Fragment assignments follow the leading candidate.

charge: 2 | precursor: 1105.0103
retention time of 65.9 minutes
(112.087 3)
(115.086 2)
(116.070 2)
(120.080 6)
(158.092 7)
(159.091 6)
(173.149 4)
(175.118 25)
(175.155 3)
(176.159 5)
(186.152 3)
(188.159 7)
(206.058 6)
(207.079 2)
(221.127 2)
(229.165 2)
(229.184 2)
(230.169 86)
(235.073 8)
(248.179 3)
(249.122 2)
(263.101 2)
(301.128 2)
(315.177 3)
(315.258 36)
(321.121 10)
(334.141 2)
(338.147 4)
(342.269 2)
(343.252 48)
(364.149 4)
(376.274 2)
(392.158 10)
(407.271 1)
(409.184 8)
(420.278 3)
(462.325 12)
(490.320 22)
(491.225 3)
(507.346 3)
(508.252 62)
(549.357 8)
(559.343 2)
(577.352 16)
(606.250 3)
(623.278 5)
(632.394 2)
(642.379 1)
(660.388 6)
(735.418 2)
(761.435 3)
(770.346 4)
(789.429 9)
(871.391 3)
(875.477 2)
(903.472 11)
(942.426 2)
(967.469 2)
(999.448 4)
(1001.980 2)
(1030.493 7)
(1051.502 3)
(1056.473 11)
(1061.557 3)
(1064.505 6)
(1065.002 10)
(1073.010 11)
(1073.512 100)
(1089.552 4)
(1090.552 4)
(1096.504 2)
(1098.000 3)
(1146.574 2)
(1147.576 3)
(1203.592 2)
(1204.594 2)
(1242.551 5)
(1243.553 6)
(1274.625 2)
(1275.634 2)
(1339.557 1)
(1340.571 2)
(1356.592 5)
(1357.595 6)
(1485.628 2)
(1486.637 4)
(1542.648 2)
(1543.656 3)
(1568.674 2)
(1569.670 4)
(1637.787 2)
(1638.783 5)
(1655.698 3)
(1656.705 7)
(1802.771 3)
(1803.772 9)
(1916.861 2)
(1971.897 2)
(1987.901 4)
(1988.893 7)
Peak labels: 112.09 [imm R-NH3], 120.08 [imm F], 158.09 [y1-NH3], 159.09 [imm W], 175.12 [y1], 207.08 [internal SM[Oxidation]-CO], 221.13 [internal TF-CO], 230.17 [intact tag], 235.07 [internal SM[Oxidation]], 249.12 [internal TF], 263.10 [internal FD], 301.13 [internal NW], 315.26 [a1], 321.12 [y2-NH3], 334.14 [internal VAM[Dioxidation]], 338.15 [y2], 343.25 [b1], 364.15 [internal TFD], 392.16 [y3-NH3], 409.18 [y3], 462.33 [a2], 490.32 [b2], 491.23 [y4-NH3], 508.25 [y4], 549.36 [a3], 559.34 [b3-H2O], 577.35 [b3], 606.25 [y5-NH3], 623.28 [y5], 660.39 [b4-CH4SO], 770.35 [y6], 789.43 [b5-CH4SO], 871.39 [y7], 903.47 [b6-CH4SO], 942.43 [y8], 967.47 [b6], 999.45 [y9], 1056.47 [y10], 1073.01 [parent-CH4SO++], 1089.55 [b7-CH4SO], 1090.55 [b7-CH4SO iso1], 1096.50 [parent-NH3++], 1146.57 [b8-CH4SO], 1147.58 [b8-CH4SO iso1], 1203.59 [b9-CH4SO], 1204.59 [b9-CH4SO iso1], 1242.55 [y11], 1243.55 [y11 iso1], 1274.63 [b10-CH4SO], 1275.63 [b10-CH4SO iso1], 1339.56 [y12-NH3], 1340.57 [y12-NH3 iso1], 1356.59 [y12], 1357.60 [y12 iso1], 1485.63 [y13], 1568.67 [y14-CH4SO], 1569.67 [y14-CH4SO iso1], 1655.70 [y15-CH4SO], 1802.77 [y16-CH4SO]
Plausible peptides:
1. [TMT6plex]-LFSM[Oxidation]ENWGGATFDVAM[Dioxidation]R (confidence 0.90)
Theoretical neutral mass: 2208.0183 Da | Intensity explained: 69% | Bonds covered: 16 of 16 | Measured neutral mass: 2208.006 Da

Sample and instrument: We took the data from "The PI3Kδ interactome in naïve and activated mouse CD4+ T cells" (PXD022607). The sample was sourced from Mus musculus. Sample details: material: CD4+ T cell blasts; extract: streptavidin affinity purification; mixed: p110δ-AviTag vs control pull-down, unstimulated vs TCR-stimulated. Proteins were subjected to digestion with trypsin. Run on Q Exactive Plus, fragmented with HCD.